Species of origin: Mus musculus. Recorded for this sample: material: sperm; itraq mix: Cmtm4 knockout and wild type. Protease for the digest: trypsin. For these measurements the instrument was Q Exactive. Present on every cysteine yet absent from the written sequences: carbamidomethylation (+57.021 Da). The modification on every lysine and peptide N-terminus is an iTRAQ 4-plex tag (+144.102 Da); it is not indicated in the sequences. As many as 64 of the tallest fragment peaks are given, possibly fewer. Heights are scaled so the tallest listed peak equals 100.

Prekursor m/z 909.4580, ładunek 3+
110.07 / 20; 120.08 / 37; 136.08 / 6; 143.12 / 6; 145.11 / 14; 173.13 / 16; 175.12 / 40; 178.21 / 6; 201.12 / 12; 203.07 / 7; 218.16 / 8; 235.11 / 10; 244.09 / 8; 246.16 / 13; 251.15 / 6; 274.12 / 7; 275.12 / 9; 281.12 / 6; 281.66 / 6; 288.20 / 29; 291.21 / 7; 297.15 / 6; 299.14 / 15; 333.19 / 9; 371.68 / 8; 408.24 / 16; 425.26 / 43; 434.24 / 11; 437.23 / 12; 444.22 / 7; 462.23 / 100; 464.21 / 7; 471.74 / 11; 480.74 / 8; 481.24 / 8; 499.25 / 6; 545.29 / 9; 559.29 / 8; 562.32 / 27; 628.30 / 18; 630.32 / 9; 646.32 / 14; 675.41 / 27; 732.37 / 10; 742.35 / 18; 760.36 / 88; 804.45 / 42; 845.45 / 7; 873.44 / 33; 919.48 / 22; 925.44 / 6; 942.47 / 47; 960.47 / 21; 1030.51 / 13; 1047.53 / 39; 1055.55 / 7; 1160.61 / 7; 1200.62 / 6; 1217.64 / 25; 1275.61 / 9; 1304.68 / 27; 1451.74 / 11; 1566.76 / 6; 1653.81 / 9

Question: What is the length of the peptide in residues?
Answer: A total of 23 residues.

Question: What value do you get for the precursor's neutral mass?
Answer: The calculation (m/z − 1.00728) × 3 returns 2725.352 Da.

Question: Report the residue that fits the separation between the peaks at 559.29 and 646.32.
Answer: The difference is 87.03, which corresponds to serine (S), residue mass 87.03.

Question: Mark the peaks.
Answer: 175.12 (y1); 288.20 (y2); 425.26 (y3); 562.32 (y4); 281.66 (y4++); 675.41 (y5); 804.45 (y6); 919.48 (y7); 1047.53 (y8); 1217.64 (y10); 1304.68 (y11); 1451.74 (y12); 1653.81 (y14); 246.16 (b1); 333.19 (b2); 462.23 (b3); 559.29 (b4); 646.32 (b5); 760.36 (b6); 873.44 (b7); 960.47 (b8); 1275.61 (b11); 408.24 (y3-NH3); 545.29 (y4-NH3); 1030.51 (y8-NH3); 1200.62 (y10-NH3); 444.22 (b3-H2O); 628.30 (b5-H2O); 742.35 (b6-H2O); 942.47 (b8-H2O); 1055.55 (b9-H2O); 218.16 (a1); 434.24 (a3); 732.37 (a6); 845.45 (a7); 173.13 (int LS-CO); 201.12 (int LS); 203.07 (int SD); 235.11 (int FS); 244.09 (int QD); 251.15 (int LH); 275.12 (int HH); 281.12 (int PSN-H2O); 299.14 (int PSN); 499.25 (int PSNLS); 110.07 (imm(H)); 120.08 (imm(F)); 145.11 (whole tag)

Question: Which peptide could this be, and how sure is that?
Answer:
1) TSEPSNLSISDFSGIQDELHHLR (very strong, 99%)

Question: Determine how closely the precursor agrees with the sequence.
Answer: Theoretical m/z = 909.4549, thus error = +3.4 ppm.

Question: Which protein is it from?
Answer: Coiled-coil domain-containing protein 136 (Ccdc136, Q3TVA9), residues 205 to 227.